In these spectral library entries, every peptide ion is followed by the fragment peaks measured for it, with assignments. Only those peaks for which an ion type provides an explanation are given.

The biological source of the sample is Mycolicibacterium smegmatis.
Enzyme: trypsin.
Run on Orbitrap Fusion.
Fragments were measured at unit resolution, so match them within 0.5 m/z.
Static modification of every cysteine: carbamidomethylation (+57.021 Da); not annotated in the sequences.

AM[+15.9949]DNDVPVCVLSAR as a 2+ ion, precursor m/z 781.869
  175.1|157 (y1)
  201.1|105 (b2-H2O)
  219.1|89 (b2)
  229.2|68 (y2-NH3)
  333.2|65 (y3)
  446.3|90 (y4)
  546.3|147 (b5-NH3)
  563.1|107 (b5)
  645.2|44 (b6-NH3)
  705.4|112 (y6)
  804.4|82 (y7)
  884.4|40 (y8-NH3)
  901.5|999 (y8)
  902.5|584 (y8 M+1)
  1000.6|85 (y9)
  1115.5|88 (y10)
  1116.5|47 (y10 M+1)
  1229.6|53 (y11)
  1344.6|45 (y12)
P(correct): 99%

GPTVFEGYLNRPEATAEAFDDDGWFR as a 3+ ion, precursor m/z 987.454
  120.2|109 (imm(F))
  127.2|338 (a2)
  136.1|212 (imm(Y))
  155.1|574 (b2)
  159.1|219 (imm(W))
  175.2|275 (y1)
  228.2|114 (a3)
  238.1|779 (b3-H2O)
  256.2|737 (b3)
  305.1|203 (y2-NH3)
  327.2|277 (a4)
  337.3|422 (b4-H2O)
  355.2|143 (b4)
  484.3|144 (b5-H2O)
  565.3|999 (y4)
  566.3|459 (y4 M+1)
  680.3|379 (y5)
  795.5|321 (y6)
  796.5|115 (y6 M+1)
  910.3|121 (y7)
  942.3|166 (y16++)
  1165.9|799 (y20++)
  1230.3|586 (y21++)
  1303.5|167 (y22++)
P(correct): 99%

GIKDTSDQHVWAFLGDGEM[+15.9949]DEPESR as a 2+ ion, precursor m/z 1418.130
  175.1|359 (y1)
  262.2|568 (y2)
  414.3|219 (b4)
  471.2|168 (y4-NH3)
  487.3|119 (a5)
  488.3|915 (y4)
  489.2|264 (y4 M+1)
  599.3|169 (y5-H2O)
  617.4|999 (y5)
  618.3|205 (y5 M+1)
  717.3|215 (b7)
  732.3|151 (y6)
  879.5|246 (y7)
  954.5|316 (a9)
  982.5|691 (b9)
  983.4|219 (b9 M+1)
  1063.6|329 (b10-H2O)
  1065.5|371 (y9)
  1081.7|818 (b10)
  1082.8|444 (b10 M+1)
  1211.5|151 (y21++)
  1237.7|165 (y11)
  1350.5|155 (y12)
P(correct): 99%